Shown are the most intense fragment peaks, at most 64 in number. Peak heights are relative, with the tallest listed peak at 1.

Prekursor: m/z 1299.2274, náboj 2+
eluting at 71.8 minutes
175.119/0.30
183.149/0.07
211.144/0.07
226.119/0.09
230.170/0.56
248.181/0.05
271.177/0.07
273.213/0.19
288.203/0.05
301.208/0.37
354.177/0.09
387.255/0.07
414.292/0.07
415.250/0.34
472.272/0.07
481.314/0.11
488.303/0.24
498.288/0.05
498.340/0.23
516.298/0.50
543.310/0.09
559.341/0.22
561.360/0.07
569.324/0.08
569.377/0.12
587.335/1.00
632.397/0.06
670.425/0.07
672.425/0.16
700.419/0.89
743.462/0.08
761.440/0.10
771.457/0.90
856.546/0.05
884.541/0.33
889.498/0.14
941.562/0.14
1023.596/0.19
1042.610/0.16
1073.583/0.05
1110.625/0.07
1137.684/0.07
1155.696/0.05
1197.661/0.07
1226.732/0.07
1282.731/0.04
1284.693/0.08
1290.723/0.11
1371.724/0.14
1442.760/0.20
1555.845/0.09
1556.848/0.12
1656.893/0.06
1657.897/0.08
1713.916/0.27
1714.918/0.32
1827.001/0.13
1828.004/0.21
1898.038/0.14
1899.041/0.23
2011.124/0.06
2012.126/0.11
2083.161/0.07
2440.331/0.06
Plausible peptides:
1) [TMT6plex]-ANTALALGTIASSSSPQQTAPILR (99%)
Molecular formula: C109[13C]4H194N31[15N]O37; Error: +0.6 ppm; Intensity explained: 92%; Bond coverage: 20 of 23; Precursor neutral mass: 2596.440 Da
Fragment matches:
- 175.119: y1 +R
- 288.203: y2 +L
- 498.340: y4 +PI
- 569.377: y5 +A
- 670.425: y6 +T
- 1023.596: y9 +PQQ
- 1110.625: y10 +S
- 1197.661: y11 +S
- 1284.693: y12 +S
- 1371.724: y13 +S
- 1442.760: y14 +A
- 1555.845: y15 +I
- 1656.893: y16 +T
- 1713.916: y17 +G
- 1827.001: y18 +L
- 1898.038: y19 +A
- 2011.124: y20 +L
- 301.208: b1 +[TMT6plex]-A
- 415.250: b2 +N
- 516.298: b3 +T
- 587.335: b4 +A
- 700.419: b5 +L
- 771.457: b6 +A
- 884.541: b7 +L
- 941.562: b8 +G
- 1042.610: b9 +T
- 1155.696: b10 +I
- 1226.732: b11 +A
- 271.177: y2-NH3
- 481.314: y4-NH3
- 498.288: b3-H2O
- 569.324: b4-H2O
- 1137.684: b10-H2O
- 1556.848: b15-H2O
- 273.213: a1
- 387.255: a2
- 488.303: a3
- 559.341: a4
- 672.425: a5
- 743.462: a6
- 856.546: a7
- 1290.723: prec-NH3++
- 183.149: internal PI-CO
- 211.144: internal PI
- 226.119: internal PQ
- 354.177: internal PQQ
- 230.170: tag ion
- 1657.897: y16 13C
- 1714.918: y17 13C
- 1828.004: y18 13C
- 1899.041: y19 13C
- 2012.126: y20 13C

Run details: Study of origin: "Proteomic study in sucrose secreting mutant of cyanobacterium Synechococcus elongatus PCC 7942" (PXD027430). Source species: Synechococcus elongatus PCC 7942 = FACHB-805. Recorded for this sample: strain: PCC 7942. For digestion, trypsin was used. Spectra from Q Exactive HF.